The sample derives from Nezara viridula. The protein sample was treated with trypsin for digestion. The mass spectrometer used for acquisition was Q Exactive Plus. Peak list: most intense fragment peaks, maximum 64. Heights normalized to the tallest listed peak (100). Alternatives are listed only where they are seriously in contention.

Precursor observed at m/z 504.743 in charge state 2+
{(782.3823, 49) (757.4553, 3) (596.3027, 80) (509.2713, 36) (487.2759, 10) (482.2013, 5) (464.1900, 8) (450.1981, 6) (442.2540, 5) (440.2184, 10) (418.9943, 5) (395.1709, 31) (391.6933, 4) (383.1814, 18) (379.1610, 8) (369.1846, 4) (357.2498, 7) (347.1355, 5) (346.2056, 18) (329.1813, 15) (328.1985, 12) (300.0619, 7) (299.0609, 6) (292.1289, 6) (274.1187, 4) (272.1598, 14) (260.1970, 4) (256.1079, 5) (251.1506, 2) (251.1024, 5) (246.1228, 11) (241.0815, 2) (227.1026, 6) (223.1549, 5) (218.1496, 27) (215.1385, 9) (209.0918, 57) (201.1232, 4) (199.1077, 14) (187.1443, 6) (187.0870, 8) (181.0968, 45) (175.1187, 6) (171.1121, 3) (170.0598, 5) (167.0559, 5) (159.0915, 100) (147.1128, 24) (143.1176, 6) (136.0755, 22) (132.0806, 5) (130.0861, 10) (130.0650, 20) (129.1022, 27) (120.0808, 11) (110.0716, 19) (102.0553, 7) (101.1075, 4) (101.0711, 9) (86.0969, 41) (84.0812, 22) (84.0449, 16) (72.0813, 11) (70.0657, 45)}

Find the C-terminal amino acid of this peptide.
K, that is, lysine.

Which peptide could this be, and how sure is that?
EPWSYQAK (high)

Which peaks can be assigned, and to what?
159.0915: immonium W
596.3027: y(5)
209.0918: b(2)-H2O
782.3823: y(6)
70.0657: immonium P
509.2713: y(4)
395.1709: b(3)-H2O
218.1496: y(2)
129.1022: y(1)-H2O
147.1128: y(1)
84.0812: immonium K-NH3
136.0755: immonium Y
383.1814: y(6)-NH3++
346.2056: y(3)
84.0449: immonium E-H2O
329.1813: y(3)-NH3
199.1077: a(2)
328.1985: y(3)-H2O
246.1228: int WS-CO
130.0861: y(1)-NH3
440.2184: y(7)++
101.0711: immonium Q
379.1610: int SYQ
102.0553: a(1)
450.1981: int SYQA
292.1289: int YQ
227.1026: b(2)
256.1079: int WS-H2O
251.1024: int SY
482.2013: b(4)-H2O
201.1232: y(2)-NH3
274.1187: int WS
101.1075: immonium K
391.6933: y(6)++

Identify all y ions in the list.
y1, y2, y3, y4, y5, y6 and y7.